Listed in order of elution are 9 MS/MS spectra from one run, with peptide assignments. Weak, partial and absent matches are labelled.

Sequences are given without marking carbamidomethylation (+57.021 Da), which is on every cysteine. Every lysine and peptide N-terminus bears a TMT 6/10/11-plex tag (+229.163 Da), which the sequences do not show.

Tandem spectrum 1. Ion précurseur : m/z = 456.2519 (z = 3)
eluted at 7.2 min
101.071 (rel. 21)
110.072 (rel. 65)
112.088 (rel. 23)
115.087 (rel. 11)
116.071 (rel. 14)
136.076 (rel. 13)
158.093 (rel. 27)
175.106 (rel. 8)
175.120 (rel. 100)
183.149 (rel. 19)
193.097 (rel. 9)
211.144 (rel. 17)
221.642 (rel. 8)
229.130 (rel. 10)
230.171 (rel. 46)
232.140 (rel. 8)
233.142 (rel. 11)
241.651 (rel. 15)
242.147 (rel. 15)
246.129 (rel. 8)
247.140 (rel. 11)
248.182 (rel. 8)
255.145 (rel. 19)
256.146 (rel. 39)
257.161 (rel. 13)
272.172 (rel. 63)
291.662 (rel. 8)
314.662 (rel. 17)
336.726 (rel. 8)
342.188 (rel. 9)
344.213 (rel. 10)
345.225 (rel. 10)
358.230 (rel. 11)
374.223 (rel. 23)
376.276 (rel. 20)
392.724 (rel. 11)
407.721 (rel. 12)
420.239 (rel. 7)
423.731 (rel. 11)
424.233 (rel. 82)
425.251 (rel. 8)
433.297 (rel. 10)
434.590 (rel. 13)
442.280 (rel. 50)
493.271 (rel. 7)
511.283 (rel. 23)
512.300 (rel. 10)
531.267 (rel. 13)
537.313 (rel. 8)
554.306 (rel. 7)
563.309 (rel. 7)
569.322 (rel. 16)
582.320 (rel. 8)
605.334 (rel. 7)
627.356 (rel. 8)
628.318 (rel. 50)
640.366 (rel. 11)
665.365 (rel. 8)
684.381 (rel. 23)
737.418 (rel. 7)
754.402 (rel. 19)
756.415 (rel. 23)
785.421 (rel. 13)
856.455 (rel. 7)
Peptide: QH[Oxidation]ATGGQPIGR - likely, 70%
Precursor neutral mass: 1365.734 Da
Explained peaks: y1 = 175.120, y2 = 232.140, y3 = 345.225, y4 = 442.280, y4^2+ = 221.642, y6 = 627.356, y7 = 684.381, y8 = 785.421, y9 = 856.455, b1 = 358.230, b2 = 511.283, b2^2+ = 256.146, b3 = 582.320, b3^2+ = 291.662, b4^2+ = 342.188, y1-NH3 = 158.093, y4-NH3 = 425.251, b2-H2O = 493.271, b2-H2O^2+ = 247.140, b4-H2O = 665.365, immonium Q = 101.071, immonium H = 110.072, immonium R-NH3 = 112.088, cleaved tag = 230.171

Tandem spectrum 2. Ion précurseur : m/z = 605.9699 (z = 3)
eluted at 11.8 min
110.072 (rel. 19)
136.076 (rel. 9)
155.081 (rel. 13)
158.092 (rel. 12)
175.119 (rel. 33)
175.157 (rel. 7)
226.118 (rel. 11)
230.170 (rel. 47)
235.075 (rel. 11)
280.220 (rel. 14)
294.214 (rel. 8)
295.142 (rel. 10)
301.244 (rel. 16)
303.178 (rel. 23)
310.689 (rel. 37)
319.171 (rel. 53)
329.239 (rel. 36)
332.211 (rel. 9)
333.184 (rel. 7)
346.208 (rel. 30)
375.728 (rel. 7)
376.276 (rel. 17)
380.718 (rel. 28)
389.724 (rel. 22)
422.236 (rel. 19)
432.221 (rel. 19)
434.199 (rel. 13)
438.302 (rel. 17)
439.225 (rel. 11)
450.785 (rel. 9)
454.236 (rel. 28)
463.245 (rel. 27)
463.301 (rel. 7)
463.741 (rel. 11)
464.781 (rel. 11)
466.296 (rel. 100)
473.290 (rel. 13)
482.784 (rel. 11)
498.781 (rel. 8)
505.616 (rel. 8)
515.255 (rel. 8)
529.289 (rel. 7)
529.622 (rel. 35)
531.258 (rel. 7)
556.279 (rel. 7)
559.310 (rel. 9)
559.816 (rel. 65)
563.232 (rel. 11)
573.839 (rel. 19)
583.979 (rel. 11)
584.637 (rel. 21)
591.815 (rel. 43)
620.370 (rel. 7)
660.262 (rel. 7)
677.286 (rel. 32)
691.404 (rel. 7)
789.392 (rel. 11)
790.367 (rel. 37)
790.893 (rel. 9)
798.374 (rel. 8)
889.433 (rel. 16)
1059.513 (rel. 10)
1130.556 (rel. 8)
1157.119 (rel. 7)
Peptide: VHPGASM[Oxidation]VINEDGSR picked at isotope +2 - probable, 90%
PTMs: oxidation on M7; Molecular formula: C72[13C]4H125N22[15N]O26S; Calculated monoisotopic mass: 1812.8991 Da; Bond coverage: 11 of 14; Precursor neutral mass: 1814.888 Da (M+2 peak)
Explained peaks: y1 = 175.119, y3 = 319.171, y4 = 434.199, y6 = 677.286, y7 = 790.367, y8 = 889.433, b1 = 329.239, b2 = 466.296, b4 = 620.370, b4^2+ = 310.689, b5 = 691.404, b5^2+ = 346.208, b6^2+ = 389.724, b7^2+ = 463.245, y1-NH3 = 158.092, y6-NH3 = 660.262, b6-H2O^2+ = 380.718, b7-H2O^2+ = 454.236, a1 = 301.244, a2 = 438.302, internal PG = 155.081, internal PGA = 226.118, internal SM[Oxidation] = 235.075, immonium H = 110.072, cleaved tag = 230.170

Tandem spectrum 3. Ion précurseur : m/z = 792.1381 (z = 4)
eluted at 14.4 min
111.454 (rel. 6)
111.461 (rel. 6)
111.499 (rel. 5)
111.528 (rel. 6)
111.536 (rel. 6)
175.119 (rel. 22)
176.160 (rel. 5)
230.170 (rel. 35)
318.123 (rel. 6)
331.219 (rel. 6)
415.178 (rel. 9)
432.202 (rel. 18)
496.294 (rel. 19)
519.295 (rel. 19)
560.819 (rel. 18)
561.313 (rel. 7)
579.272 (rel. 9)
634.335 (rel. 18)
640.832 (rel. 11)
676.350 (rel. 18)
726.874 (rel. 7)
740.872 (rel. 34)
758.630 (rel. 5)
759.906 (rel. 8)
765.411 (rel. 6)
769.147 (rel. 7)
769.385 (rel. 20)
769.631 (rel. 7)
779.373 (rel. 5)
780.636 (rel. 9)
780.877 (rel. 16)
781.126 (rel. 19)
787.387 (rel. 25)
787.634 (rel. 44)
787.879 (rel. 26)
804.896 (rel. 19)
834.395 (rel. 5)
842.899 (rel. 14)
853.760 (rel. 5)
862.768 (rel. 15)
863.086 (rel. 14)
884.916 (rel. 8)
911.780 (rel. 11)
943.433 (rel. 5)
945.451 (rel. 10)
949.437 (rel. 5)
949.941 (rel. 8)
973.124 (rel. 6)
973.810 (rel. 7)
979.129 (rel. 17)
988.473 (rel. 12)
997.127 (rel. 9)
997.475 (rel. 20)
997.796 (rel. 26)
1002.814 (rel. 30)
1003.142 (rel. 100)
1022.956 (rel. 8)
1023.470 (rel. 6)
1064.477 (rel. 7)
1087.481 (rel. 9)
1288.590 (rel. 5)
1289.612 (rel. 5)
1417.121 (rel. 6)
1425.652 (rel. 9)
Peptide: TSSKEECAEQCETETKFPCR picked at isotope +1 - confident, 99%
PTMs: only the fixed ones; Molecular formula: C122[13C]12H217N32[15N]3O46S3; Calculated monoisotopic mass: 3163.5193 Da; Bond coverage: 13 of 19; Precursor neutral mass: 3164.523 Da (M+1 peak)
Explained peaks: y1 = 175.119, y3 = 432.202, y4 = 579.272, y6^2+ = 519.295, y8^2+ = 634.335, y11^2+ = 842.899, y14^2+ = 1022.956, y15^2+ = 1087.481, y19^3+ = 945.451, b1 = 331.219, b5^2+ = 496.294, b6^2+ = 560.819, b7^2+ = 640.832, b8^2+ = 676.350, b9^2+ = 740.872, b10^2+ = 804.896, b11^2+ = 884.916, b12^2+ = 949.437, b14^2+ = 1064.477, b16^3+ = 862.768, b17^3+ = 911.780, b19^3+ = 997.475, y2-NH3 = 318.123, y3-NH3 = 415.178, y11-NH3^2+ = 834.395, p-H2O^4+ = 787.387, p-NH3^4+ = 787.634, cleaved tag = 230.170, p-NH3^4+ isotope = 787.879, b12^2+ isotope = 949.941

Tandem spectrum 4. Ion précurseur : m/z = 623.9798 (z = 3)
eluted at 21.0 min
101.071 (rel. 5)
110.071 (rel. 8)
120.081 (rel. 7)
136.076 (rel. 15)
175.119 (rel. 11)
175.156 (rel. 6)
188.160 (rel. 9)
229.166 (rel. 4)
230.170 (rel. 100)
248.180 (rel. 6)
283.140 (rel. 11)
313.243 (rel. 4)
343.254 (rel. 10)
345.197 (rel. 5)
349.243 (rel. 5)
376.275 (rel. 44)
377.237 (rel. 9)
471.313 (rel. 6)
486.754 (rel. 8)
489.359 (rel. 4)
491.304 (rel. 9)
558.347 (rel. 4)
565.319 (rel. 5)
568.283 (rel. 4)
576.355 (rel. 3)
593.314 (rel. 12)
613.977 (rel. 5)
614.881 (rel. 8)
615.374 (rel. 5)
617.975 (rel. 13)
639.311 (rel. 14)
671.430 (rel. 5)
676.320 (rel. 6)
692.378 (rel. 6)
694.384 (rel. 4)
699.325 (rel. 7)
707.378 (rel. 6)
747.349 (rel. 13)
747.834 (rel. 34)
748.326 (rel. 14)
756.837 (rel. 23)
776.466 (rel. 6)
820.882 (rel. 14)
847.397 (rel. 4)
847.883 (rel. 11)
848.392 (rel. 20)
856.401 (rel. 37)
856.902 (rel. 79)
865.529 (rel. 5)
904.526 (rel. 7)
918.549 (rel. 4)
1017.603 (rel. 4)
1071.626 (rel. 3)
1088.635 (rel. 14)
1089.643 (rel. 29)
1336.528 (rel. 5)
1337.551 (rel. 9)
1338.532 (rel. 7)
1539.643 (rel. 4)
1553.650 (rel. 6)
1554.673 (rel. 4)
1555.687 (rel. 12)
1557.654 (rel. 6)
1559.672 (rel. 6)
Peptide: FSEVASQYSEDK and a sodium ion in place of a proton (+21.982 Da), position not fixed by the fragments - unlikely, 30%
Precursor neutral mass: 1868.918 Da
Explained peaks: y1 = 376.275, y2 = 491.304, y9^2+ = 639.311, y11^2+ = 747.349, b1 = 377.237, b3 = 593.314, b4 = 692.378, a1 = 349.243, a3 = 565.319, p-H2O^3+ = 617.975, immonium Q = 101.071, immonium F = 120.081, immonium Y = 136.076, cleaved tag = 230.170

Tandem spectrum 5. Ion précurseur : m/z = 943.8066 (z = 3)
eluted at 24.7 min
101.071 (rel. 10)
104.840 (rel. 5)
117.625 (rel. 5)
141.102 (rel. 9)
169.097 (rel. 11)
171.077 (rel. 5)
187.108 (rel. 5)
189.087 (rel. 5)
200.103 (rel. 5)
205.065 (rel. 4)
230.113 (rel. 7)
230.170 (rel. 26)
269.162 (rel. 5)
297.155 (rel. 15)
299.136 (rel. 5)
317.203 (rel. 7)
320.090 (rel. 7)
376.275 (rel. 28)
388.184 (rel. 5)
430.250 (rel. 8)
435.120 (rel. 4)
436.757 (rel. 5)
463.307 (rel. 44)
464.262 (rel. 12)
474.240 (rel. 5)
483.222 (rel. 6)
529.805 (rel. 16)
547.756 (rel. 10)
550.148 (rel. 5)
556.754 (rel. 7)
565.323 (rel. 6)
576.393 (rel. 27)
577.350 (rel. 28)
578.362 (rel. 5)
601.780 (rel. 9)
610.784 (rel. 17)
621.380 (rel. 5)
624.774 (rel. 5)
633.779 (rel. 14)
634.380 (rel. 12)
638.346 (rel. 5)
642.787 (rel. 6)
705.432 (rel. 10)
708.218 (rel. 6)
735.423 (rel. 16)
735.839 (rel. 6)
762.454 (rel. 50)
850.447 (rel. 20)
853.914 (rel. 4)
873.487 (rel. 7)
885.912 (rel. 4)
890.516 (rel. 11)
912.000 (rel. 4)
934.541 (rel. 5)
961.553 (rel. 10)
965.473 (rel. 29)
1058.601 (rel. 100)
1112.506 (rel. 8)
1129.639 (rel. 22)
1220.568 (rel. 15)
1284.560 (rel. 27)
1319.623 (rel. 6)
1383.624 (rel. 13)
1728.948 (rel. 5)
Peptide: SFLGTDDM[Oxidation]GDVSTQAPAQGELSK picked at isotope +1 - confident, 99%
PTMs: oxidation on M8; Molecular formula: C114[13C]8H196N28[15N]2O44S; Calculated monoisotopic mass: 2827.3951 Da; Bond coverage: 19 of 22; Precursor neutral mass: 2828.398 Da (M+1 peak)
Explained peaks: y1 = 376.275, y2 = 463.307, y3 = 576.393, y4 = 705.432, y5 = 762.454, y6 = 890.516, y7 = 961.553, y8 = 1058.601, y8^2+ = 529.805, y9 = 1129.639, y9^2+ = 565.323, b1 = 317.203, b2 = 464.262, b3 = 577.350, b4 = 634.380, b5 = 735.423, b6 = 850.447, b7 = 965.473, b8 = 1112.506, b10 = 1284.560, b11 = 1383.624, y6-NH3 = 873.487, y6-H2O^2+ = 436.757, b10-CH4SO = 1220.568, b11-CH4SO = 1319.623, internal AP-CO = 141.102, internal AP = 169.097, internal ST-H2O = 171.077, internal VS = 187.108, internal ST = 189.087, internal QA = 200.103, internal M[Oxidation]G = 205.065, internal TQ = 230.113, internal QAP = 297.155, internal DM[Oxidation]G = 320.090, internal STQA = 388.184, internal DDM[Oxidation]G = 435.120, internal PAQGE = 483.222, immonium Q = 101.071, cleaved tag = 230.170

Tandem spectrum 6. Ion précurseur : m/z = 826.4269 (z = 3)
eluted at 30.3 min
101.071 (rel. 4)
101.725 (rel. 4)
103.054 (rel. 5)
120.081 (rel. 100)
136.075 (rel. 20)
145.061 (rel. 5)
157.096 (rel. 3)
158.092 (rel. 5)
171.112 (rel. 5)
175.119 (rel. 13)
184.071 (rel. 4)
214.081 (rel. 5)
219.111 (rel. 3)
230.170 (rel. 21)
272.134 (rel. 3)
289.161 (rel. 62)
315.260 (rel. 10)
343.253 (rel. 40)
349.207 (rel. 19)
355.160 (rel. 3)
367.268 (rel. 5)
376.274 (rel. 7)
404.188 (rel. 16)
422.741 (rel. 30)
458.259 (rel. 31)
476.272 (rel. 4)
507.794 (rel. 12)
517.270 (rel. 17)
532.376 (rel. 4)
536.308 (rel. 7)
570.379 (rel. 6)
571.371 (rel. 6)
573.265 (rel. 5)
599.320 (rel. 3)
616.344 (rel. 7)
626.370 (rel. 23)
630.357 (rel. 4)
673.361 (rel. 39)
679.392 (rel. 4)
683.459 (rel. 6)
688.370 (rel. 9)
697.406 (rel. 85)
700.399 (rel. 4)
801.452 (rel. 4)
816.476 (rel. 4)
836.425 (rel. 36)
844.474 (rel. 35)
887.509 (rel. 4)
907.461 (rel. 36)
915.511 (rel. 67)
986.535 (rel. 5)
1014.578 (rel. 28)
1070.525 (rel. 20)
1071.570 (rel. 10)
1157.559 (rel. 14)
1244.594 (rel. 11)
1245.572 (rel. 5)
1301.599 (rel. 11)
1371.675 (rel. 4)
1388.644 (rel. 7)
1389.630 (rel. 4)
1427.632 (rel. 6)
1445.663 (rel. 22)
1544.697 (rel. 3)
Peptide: LSEELQGLDQLQM[Oxidation]DNEVLR picked at isotope +2 - possible, 60%
Precursor neutral mass: 2476.259 Da (M+2 peak)
Explained peaks: y1 = 175.119, y5 = 630.357, b1 = 343.253, b4 = 688.370, b5 = 801.452, b7 = 986.535, y1-NH3 = 158.092, y10-NH3 = 1244.594, a1 = 315.260, immonium Q = 101.071, cleaved tag = 230.170

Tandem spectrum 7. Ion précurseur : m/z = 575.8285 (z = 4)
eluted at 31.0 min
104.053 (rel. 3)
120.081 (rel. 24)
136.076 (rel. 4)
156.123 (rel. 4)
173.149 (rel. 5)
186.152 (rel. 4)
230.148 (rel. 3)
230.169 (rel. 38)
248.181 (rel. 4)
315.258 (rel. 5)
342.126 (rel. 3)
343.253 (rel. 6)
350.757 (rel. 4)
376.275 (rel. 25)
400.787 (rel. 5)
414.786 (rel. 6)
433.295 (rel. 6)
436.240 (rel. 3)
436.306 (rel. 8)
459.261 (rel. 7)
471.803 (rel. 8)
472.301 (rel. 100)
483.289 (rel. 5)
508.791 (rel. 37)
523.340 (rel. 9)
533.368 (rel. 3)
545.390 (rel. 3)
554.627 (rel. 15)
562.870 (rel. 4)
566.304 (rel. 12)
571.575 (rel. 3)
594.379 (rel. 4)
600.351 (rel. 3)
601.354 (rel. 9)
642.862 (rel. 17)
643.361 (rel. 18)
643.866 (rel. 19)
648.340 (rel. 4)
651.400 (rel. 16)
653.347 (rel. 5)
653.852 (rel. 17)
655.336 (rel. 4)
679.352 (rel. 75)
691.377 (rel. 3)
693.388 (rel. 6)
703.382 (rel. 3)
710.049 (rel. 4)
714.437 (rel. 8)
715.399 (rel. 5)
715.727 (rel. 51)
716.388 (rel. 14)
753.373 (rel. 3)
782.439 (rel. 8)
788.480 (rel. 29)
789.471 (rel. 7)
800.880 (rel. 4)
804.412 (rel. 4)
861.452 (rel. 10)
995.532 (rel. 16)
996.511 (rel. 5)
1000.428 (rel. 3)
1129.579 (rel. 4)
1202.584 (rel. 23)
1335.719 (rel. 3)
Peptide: LKGADPEDVIMGAFK and a sodium ion in place of a proton (+21.982 Da), position not fixed by the fragments - probable, 90%
Precursor neutral mass: 2299.285 Da
Explained peaks: y1 = 376.275, y2 = 523.340, y3 = 594.379, y4 = 651.400, y5 = 782.439, y8^2+ = 566.304, y10^2+ = 679.352, y14^3+ = 653.347, b1 = 343.253, b2^2+ = 350.757, b4^2+ = 414.786, b5^2+ = 472.301, b8^2+ = 653.852, b9^2+ = 703.382, a1 = 315.258, p-NH3^4+ = 571.575, internal DPE = 342.126, immonium M = 104.053, immonium F = 120.081, cleaved tag = 230.169

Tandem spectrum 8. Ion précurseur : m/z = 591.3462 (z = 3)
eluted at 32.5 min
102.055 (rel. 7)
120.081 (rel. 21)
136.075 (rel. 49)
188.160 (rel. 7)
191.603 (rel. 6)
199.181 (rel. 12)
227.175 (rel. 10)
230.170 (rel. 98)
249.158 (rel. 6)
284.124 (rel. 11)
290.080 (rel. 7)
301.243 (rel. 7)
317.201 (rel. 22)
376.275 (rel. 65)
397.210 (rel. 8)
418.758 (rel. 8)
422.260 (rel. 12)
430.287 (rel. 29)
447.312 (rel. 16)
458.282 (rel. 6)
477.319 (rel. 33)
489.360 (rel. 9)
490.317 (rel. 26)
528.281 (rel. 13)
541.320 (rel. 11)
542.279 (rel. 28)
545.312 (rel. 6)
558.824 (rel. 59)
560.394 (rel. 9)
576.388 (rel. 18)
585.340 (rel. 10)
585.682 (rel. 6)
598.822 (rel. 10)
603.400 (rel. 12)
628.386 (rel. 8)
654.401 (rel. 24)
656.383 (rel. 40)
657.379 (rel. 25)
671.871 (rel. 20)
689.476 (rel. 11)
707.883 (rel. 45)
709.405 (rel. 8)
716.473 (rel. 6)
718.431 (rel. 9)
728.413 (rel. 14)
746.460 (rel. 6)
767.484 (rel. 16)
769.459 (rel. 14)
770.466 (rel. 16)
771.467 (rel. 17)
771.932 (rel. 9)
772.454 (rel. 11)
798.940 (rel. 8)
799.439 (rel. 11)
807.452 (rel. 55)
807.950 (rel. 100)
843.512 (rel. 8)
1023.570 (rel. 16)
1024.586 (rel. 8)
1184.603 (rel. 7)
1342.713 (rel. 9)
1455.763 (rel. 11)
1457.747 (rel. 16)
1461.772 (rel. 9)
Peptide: SLPELYEIVTK, carrying a sodium ion in place of a proton (+21.982 Da) at an undetermined site - probable, 90%
Precursor neutral mass: 1771.017 Da
Explained peaks: y1 = 376.275, y2 = 477.319, y3 = 576.388, y4 = 689.476, y7^2+ = 558.824, y9 = 1342.713, y9^2+ = 671.871, y10^2+ = 728.413, b1 = 317.201, b2 = 430.287, b4 = 656.383, b5 = 769.459, a4 = 628.386, p-H2O^3+ = 585.340, immonium E = 102.055, immonium Y = 136.075, cleaved tag = 230.170

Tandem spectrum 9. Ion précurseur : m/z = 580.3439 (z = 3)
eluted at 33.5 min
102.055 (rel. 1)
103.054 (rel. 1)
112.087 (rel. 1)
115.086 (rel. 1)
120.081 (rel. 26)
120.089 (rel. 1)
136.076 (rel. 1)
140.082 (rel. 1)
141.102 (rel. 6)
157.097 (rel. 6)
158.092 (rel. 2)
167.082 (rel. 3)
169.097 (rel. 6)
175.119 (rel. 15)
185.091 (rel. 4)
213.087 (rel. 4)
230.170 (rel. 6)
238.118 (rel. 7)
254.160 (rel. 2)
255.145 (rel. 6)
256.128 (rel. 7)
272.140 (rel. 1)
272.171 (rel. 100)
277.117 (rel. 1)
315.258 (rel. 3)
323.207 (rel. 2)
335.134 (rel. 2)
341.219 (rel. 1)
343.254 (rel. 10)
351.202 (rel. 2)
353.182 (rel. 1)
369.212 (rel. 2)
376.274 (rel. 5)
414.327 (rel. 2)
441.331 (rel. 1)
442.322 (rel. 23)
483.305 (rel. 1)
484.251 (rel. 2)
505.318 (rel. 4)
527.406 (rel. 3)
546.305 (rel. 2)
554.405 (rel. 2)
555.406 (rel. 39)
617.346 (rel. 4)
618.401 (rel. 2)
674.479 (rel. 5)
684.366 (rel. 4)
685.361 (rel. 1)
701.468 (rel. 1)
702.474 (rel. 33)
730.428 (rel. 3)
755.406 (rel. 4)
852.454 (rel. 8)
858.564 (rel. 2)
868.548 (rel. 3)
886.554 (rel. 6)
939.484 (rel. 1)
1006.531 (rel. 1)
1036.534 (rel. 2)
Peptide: LVLFPSPASLPDPR picked at isotope +1 - confident, 99%
PTMs: only the fixed ones; Molecular formula: C79[13C]4H133N18[15N]O21; Calculated monoisotopic mass: 1737.0028 Da; Bond coverage: 11 of 13; Precursor neutral mass: 1738.010 Da (M+1 peak)
Explained peaks: y1 = 175.119, y2 = 272.171, y4 = 484.251, y6 = 684.366, y7 = 755.406, y8 = 852.454, y9 = 939.484, y10 = 1036.534, b1 = 343.254, b2 = 442.322, b3 = 555.406, b4 = 702.474, b6 = 886.554, y1-NH3 = 158.092, y2-H2O = 254.160, y2-NH3 = 255.145, b6-H2O = 868.548, a1 = 315.258, a2 = 414.327, a3 = 527.406, a4 = 674.479, a6 = 858.564, internal PA-CO = 141.102, internal PS-CO = 157.097, internal PS-H2O = 167.082, internal PA = 169.097, internal PS = 185.091, internal PD = 213.087, internal SPA-H2O = 238.118, internal SPA = 256.128, internal PSPA = 353.182, internal PASL = 369.212, immonium R-NH3 = 112.087, immonium F = 120.081, cleaved tag = 230.170

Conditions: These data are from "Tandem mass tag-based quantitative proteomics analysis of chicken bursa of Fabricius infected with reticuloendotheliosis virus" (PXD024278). Organism of origin: Gallus gallus. enzyme=trypsin. Spectra were acquired by HCD fragmentation; the instrument was Q Exactive Plus.